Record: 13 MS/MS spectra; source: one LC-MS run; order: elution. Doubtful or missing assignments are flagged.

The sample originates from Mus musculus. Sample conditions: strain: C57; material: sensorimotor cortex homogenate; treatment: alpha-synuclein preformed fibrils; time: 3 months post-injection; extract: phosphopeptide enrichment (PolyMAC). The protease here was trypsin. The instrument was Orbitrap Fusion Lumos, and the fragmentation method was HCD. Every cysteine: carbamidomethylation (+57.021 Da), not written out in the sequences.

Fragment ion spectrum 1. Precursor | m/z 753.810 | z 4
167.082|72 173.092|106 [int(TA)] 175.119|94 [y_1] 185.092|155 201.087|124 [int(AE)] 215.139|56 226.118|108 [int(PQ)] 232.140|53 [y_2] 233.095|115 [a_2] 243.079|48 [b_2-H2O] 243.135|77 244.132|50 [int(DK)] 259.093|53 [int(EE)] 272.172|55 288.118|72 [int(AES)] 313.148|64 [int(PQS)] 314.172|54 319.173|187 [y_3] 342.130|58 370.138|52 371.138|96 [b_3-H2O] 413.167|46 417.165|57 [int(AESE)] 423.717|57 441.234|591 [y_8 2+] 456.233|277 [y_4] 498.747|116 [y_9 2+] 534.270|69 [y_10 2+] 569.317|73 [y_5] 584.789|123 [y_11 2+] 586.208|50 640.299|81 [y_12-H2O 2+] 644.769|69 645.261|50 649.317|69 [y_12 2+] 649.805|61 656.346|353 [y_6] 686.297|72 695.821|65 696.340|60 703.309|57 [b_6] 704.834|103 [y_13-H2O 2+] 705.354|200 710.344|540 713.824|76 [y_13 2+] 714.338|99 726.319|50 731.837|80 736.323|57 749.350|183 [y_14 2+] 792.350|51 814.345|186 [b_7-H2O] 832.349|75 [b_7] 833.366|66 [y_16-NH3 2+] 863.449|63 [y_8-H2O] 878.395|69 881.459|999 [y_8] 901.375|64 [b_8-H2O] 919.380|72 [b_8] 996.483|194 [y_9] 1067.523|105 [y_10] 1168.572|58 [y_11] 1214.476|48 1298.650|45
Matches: {"EMQDKAESES[Phospho]DGQAEETADPQSLHSGR": 0.85, "EMQDKAES[Phospho]ESDGQAEETADPQSLHSGR": 0.10}
Same sequence; the site is what is uncertain.
Calculated monoisotopic mass: 3011.2088 Da; Bonds covered: 16 of 26; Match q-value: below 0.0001

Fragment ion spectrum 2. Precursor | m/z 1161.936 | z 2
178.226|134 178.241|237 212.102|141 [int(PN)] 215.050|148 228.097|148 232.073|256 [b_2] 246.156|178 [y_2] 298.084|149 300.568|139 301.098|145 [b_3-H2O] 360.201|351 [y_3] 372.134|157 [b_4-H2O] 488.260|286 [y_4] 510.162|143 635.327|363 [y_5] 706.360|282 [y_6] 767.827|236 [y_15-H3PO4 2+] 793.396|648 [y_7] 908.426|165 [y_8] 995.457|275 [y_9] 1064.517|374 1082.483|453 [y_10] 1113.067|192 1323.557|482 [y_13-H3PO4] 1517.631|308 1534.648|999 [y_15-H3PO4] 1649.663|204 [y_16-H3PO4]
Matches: {"ACSAGEDPNGS[Phospho]DSSDSAFQNAR": 0.98}
Calculated monoisotopic mass: 2321.8492 Da; Bonds covered: 10 of 21

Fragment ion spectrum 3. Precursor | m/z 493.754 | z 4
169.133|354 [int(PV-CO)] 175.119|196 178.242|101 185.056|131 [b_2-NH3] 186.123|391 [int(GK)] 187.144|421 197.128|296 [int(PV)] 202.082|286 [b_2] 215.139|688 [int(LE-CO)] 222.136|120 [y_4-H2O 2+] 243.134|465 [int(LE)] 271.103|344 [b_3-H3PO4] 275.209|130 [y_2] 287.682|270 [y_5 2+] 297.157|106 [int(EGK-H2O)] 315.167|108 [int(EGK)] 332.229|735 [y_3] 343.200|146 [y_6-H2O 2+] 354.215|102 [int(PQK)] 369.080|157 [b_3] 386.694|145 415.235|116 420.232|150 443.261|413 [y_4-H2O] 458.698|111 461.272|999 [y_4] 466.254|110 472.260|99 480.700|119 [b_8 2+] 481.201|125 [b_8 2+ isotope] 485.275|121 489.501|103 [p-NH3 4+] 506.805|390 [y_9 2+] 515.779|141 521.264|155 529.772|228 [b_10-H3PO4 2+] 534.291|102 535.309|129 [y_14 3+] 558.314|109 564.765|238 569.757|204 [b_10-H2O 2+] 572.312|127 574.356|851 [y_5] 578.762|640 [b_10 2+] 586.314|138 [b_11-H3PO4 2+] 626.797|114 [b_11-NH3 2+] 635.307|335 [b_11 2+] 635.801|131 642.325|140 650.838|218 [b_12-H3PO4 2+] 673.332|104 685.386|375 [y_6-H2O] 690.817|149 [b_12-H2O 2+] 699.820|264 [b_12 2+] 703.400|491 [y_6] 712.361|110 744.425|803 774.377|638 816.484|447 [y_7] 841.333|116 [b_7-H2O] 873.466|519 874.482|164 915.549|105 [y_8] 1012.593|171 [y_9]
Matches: {"SNS[Phospho]PQKHTPVLELEGKK": 0.95}
Calculated monoisotopic mass: 1970.9827 Da; Bonds covered: 10 of 16; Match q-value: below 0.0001

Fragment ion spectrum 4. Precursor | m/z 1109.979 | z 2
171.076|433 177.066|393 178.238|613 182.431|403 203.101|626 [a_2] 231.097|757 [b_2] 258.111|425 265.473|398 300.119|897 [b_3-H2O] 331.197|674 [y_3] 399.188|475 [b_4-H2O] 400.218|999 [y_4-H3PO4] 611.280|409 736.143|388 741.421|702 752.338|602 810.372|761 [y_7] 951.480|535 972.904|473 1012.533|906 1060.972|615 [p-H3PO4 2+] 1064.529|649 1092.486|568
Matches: {"TESVTSGPLSPEGS[Phospho]PSKS[Phospho]PSK": 0.35, "TESVTSGPLS[Phospho]PEGSPSKS[Phospho]PSK": 0.10, "TES[Phospho]VTSGPLSPEGSPSKS[Phospho]PSK": 0.10}
Same sequence; the site is what is uncertain.

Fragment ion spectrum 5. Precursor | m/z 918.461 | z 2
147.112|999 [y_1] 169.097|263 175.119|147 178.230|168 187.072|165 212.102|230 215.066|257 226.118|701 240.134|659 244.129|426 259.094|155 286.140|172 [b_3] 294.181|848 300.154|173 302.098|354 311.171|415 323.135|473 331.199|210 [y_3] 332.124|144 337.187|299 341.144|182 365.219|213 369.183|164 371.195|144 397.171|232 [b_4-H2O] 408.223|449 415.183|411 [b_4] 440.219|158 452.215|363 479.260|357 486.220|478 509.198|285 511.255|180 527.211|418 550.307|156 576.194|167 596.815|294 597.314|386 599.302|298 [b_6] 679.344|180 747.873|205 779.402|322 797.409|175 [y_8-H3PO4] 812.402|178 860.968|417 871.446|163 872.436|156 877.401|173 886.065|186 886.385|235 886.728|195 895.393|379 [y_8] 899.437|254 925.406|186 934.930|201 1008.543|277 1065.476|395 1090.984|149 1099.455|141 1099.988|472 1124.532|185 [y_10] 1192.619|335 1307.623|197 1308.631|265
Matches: {"LDGELAITKPNVSS[Phospho]PSK": 0.50, "LDGELAITKPNVS[Phospho]SPSK": 0.45}
Same sequence; the site is what is uncertain.

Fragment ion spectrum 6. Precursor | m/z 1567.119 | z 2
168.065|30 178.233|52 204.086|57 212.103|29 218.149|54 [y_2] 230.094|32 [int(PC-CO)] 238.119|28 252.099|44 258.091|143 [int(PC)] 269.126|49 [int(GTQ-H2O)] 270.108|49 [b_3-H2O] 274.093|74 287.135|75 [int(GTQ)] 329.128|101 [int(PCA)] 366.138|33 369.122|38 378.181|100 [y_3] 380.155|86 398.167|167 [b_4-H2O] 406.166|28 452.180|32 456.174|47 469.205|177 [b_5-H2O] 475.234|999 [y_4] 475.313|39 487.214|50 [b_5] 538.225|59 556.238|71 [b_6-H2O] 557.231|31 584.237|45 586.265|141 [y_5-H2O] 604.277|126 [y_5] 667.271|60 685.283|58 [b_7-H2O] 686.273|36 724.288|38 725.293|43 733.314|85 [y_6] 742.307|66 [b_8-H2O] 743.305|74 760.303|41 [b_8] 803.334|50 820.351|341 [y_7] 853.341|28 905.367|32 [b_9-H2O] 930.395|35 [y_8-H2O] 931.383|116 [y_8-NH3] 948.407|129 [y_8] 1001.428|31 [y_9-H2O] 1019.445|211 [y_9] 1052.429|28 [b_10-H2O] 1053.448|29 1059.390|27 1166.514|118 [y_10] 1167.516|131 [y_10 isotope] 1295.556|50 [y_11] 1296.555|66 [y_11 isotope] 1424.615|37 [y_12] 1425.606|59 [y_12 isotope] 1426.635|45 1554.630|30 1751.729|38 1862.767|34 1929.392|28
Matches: {"EGTQASEGYFSQS[Phospho]QEEEFAQSEEPCAK": 0.65, "EGTQASEGYFS[Phospho]QSQEEEFAQSEEPCAK": 0.35}
Same sequence; the site is what is uncertain.

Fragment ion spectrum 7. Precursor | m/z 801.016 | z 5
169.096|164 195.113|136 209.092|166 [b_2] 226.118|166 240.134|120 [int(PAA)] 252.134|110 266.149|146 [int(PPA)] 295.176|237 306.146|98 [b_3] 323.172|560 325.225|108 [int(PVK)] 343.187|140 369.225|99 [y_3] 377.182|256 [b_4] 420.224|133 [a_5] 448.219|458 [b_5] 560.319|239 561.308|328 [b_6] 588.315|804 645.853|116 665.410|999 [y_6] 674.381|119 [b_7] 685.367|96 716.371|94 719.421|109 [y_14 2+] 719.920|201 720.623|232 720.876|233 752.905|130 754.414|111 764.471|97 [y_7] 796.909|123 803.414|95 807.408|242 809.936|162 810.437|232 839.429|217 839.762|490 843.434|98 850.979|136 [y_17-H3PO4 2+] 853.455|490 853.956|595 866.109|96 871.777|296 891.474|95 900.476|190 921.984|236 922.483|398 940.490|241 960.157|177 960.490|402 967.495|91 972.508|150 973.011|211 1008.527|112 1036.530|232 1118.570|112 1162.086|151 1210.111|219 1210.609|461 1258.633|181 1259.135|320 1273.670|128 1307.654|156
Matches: {"[Gln->pyro-Glu]-QPPAALIKPASS[Phospho]PPSQSASPVKPPS[Phospho]PGTPALHVPAKPPR": 0.40, "[Gln->pyro-Glu]-QPPAALIKPASSPPSQSAS[Phospho]PVKPPS[Phospho]PGTPALHVPAKPPR": 0.10, "[Gln->pyro-Glu]-QPPAALIKPAS[Phospho]SPPSQSASPVKPPS[Phospho]PGTPALHVPAKPPR": 0.10, "[Gln->pyro-Glu]-QPPAALIKPASS[Phospho]PPSQSASPVKPPSPGT[Phospho]PALHVPAKPPR": 0.05}
Same sequence; the site is what is uncertain.

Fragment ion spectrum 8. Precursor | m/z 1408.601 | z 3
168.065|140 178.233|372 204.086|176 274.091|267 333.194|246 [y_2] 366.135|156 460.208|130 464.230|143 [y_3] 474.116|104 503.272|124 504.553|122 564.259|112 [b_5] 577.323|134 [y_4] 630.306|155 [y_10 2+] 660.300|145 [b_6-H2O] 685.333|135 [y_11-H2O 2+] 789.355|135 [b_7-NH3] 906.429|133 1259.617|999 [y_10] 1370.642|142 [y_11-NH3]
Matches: {"YGTELNQGDMKPPSYDS[Phospho]DEGNETEVQPQQNSQLMWK": 0.20, "YGTELNQGDMKPPS[Phospho]YDSDEGNETEVQPQQNSQLMWK": 0.20, "YGTELNQGDMKPPSYDSDEGNET[Phospho]EVQPQQNSQLMWK": 0.10, "YGTELNQGDMKPPSY[Phospho]DSDEGNETEVQPQQNSQLMWK": 0.05}
Same sequence; the site is what is uncertain.

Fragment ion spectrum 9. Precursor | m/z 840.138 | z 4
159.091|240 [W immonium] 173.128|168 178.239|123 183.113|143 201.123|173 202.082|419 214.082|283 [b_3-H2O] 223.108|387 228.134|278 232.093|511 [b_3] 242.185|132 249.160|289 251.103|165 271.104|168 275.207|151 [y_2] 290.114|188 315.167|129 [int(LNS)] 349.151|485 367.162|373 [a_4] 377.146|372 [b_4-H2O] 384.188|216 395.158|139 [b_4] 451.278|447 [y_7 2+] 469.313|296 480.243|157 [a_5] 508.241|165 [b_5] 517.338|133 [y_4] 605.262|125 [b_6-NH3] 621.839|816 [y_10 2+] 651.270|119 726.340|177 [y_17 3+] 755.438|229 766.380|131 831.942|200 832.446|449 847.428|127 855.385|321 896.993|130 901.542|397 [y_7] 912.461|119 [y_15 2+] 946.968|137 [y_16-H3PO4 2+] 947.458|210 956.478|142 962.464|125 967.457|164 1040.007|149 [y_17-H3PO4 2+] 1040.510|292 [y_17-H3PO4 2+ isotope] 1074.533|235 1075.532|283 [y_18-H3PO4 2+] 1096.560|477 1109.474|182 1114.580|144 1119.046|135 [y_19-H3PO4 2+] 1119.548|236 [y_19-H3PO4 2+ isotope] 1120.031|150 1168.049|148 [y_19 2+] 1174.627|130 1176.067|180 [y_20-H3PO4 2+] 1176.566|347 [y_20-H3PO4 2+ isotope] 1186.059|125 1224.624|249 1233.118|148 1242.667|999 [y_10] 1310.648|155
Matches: {"SGSYLNSSINSAWS[Phospho]EHSLDPEDIRDELKK": 0.85}
Calculated monoisotopic mass: 3356.5198 Da; Bonds covered: 10 of 28

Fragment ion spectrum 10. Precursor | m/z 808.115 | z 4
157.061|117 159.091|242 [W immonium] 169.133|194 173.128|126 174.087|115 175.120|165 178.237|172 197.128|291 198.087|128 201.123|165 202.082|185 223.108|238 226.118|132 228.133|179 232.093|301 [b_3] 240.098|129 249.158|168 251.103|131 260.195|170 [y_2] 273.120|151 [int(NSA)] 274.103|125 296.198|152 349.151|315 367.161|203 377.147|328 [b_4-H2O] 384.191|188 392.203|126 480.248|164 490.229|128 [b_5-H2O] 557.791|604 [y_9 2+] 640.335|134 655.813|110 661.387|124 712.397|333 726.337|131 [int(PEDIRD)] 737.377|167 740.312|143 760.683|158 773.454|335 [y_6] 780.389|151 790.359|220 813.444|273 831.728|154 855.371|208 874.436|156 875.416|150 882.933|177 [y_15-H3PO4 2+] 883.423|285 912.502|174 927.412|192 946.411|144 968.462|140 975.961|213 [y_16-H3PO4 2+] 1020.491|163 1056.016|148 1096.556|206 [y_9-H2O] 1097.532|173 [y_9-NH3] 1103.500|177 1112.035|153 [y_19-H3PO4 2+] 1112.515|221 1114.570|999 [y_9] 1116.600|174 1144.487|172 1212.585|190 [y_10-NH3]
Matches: {"SGSYLNSSINSAWS[Phospho]EHSLDPEDIRDELK": 0.35, "SGSYLNSSINSAWSEHS[Phospho]LDPEDIRDELK": 0.35, "SGSYLNSSINS[Phospho]AWSEHSLDPEDIRDELK": 0.05}
Same sequence; the site is what is uncertain.

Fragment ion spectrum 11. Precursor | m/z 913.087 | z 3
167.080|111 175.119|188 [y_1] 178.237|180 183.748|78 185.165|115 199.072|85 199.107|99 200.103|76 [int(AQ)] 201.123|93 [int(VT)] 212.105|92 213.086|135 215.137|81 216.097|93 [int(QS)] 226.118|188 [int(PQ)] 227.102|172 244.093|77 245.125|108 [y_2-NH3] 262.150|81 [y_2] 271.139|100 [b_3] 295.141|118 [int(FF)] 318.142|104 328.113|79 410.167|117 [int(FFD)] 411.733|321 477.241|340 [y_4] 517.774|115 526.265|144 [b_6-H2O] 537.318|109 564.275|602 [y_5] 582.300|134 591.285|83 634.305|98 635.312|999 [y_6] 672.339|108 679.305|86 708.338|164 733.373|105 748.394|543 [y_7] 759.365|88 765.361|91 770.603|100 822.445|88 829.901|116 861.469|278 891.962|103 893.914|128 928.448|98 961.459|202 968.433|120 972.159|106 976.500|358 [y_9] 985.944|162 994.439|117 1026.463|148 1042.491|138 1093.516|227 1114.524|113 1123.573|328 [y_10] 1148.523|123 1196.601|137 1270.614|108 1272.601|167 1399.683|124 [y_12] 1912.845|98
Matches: {"AAQSSVTAS[Phospho]PQTEEFFDLIASSQSR": 0.50, "AAQS[Phospho]SVTASPQTEEFFDLIASSQSR": 0.15, "AAQSS[Phospho]VTASPQTEEFFDLIASSQSR": 0.15, "AAQSSVT[Phospho]ASPQTEEFFDLIASSQSR": 0.05}
Same sequence; the site is what is uncertain.

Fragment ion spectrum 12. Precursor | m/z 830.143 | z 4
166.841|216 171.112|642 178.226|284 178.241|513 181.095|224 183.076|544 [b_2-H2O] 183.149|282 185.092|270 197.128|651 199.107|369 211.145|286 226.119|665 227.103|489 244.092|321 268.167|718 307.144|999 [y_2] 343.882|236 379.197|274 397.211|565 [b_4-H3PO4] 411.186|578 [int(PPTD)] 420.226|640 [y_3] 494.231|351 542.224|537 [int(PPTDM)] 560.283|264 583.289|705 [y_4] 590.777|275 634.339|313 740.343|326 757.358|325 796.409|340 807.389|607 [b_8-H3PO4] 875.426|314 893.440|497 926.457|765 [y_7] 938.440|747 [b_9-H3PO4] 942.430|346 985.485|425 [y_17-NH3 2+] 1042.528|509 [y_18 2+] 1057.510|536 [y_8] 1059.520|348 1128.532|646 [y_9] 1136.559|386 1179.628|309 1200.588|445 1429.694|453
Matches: {"[Acetyl]-SALT[Phospho]PPTDMPTPTTDKITQAAMETIYLCK": 0.70, "[Acetyl]-S[Phospho]ALTPPTDMPTPTTDKITQAAMETIYLCK": 0.15}
Same sequence; the site is what is uncertain.

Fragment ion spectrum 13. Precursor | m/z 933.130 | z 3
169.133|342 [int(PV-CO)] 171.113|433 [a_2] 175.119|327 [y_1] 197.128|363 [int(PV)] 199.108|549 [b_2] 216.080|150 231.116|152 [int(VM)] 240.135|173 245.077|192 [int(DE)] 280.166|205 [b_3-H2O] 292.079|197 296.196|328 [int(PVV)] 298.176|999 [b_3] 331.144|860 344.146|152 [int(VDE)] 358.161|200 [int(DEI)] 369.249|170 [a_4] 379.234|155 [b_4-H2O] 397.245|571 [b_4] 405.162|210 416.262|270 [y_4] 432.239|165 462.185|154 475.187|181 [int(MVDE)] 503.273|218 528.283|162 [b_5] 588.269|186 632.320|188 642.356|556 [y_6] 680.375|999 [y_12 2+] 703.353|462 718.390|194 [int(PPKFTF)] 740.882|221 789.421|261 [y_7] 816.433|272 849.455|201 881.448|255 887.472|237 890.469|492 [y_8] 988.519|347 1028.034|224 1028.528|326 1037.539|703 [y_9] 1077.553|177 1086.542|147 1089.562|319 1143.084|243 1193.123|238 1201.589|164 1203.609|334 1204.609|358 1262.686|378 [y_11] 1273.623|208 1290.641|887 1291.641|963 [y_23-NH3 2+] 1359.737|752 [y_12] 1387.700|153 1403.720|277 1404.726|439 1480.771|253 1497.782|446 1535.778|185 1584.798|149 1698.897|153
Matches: {"TPVVMVDEILSSS[Phospho]PPKFTFPEAGLR": 0.55, "TPVVMVDEILS[Phospho]SSPPKFTFPEAGLR": 0.25, "TPVVMVDEILSS[Phospho]SPPKFTFPEAGLR": 0.10}
Same sequence; the site is what is uncertain.
Likely co-fragmented peptide: AVCMLSNTTAIAEAWAR (2+, m/z 932.96): 331.144: b_3; 462.185: b_4; 503.273: y_4; 703.353: y_6; 816.433: y_7; 887.472: y_8; 988.519: y_9; 1089.562: y_10; 1203.609: y_11; 1290.641: y_12; 1403.720: y_13